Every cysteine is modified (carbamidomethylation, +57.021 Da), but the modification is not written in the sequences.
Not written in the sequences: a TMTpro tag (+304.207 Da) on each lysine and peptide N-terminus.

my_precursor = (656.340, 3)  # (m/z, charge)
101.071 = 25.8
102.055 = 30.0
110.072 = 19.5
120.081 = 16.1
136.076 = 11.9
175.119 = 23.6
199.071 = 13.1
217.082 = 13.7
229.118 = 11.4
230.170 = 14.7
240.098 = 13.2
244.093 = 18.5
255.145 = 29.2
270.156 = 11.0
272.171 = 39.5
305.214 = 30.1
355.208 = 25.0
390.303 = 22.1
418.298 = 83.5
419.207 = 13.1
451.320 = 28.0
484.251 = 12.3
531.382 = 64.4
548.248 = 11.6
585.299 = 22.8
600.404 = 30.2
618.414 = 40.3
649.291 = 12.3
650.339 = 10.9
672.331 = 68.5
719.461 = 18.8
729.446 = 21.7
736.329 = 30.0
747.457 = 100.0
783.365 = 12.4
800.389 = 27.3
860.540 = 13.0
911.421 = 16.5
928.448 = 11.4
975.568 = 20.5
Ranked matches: {"LLSELDQQSTEM[+15.9949]PR": 0.99}
Modified residues: oxidation on M12
Elemental formula: C76[13C]7H140N20[15N]2O30S
Calculated mass: 1966.0002 Da
Intensity explained: 86%
Backbone bonds with an ion: 12 of 13
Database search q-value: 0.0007
Protein: Double-stranded RNA-binding protein Staufen homolog 1 (STAU1, O95793)
Residues: 552-565
Taxon: Homo sapiens
Precursor neutral mass: 1965.998 Da
Residues whose order the peaks leave open: none
Fragment assignments: 175.119 y1; 272.171 y2; 419.207 y3; 548.248 y4; 649.291 y5; 736.329 y6; 418.298 b1; 531.382 b2; 618.414 b3; 747.457 b4; 860.540 b5; 975.568 b6; 255.145 y2-NH3; 355.208 y3-CH4SO; 484.251 y4-CH4SO; 585.299 y5-CH4SO; 672.331 y6-CH4SO; 800.389 y7-CH4SO; 928.448 y8-CH4SO; 600.404 b3-H2O; 729.446 b4-H2O; 390.303 a1; 719.461 a4; 650.339 p-H2O³⁺; 199.071 int(SE-H2O); 217.082 int(SE); 229.118 int(LD); 244.093 int(DQ); 101.071 Imm-Q; 102.055 Imm-E; 305.214 cleaved tag

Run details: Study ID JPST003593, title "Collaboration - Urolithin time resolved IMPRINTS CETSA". The origin of the sample is Homo sapiens. HEK293 cells treated, heat-challenged (IMPRINTS-CETSA), soluble proteins digested, TMT16-labelled, pooled and fractionated offline; fractions analysed by LC-MS/MS on a Q Exactive. The sample: strain: HEK293; material: cells; fraction: 8. The protein sample was treated with trypsin for digestion. Acquisition: HCD on Q Exactive.